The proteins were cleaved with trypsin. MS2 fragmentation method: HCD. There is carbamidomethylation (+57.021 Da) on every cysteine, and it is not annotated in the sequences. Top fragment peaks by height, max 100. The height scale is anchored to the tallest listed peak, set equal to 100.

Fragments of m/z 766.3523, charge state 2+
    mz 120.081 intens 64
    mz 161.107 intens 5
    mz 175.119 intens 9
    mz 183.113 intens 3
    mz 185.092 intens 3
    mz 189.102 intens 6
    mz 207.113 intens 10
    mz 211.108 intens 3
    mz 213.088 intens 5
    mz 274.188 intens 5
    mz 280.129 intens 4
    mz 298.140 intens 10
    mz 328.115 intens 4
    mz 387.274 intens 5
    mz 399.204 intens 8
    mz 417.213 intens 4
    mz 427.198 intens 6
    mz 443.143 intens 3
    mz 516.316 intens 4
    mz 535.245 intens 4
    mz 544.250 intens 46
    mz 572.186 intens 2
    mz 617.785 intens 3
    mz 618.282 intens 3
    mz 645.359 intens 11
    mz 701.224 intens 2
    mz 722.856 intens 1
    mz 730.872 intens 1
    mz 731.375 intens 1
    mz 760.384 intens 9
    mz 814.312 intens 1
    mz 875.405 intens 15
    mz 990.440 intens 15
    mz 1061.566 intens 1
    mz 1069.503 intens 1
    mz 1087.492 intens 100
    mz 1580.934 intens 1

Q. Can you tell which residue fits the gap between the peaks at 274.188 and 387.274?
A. The gap is 113.086, which matches leucine or isoleucine (L/I), residue mass 113.084.

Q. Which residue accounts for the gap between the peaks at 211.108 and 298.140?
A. The separation is 87.032, consistent with serine (S) at residue mass 87.032.

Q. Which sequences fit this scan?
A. [-17.0265]-QVSFPDDDEEIVR 0.99

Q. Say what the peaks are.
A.
F immonium 120.081
y1 175.119
a2 183.113
internal PD-28 185.092
b2 211.108
internal PD 213.088
y2 274.188
b3-18 280.129
b3 298.140
internal PDD 328.115
y3 387.274
b4-18 427.198
internal PDDD 443.143
y4 516.316
y9-18(2+) 535.245
y9(2+) 544.250
internal PDDDE 572.186
y10(2+) 617.785
y10(2+) iso1 618.282
y5 645.359
internal PDDDEE 701.224
y6 760.384
y7 875.405
y8 990.440
y9 1087.492

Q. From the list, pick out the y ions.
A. y1, y2, y3, y4, y5, y6, y7, y8, y9 and y10.

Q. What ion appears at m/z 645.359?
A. The peak at m/z 645.359 is y5: the last 5 residues (EEIVR), charge 1+.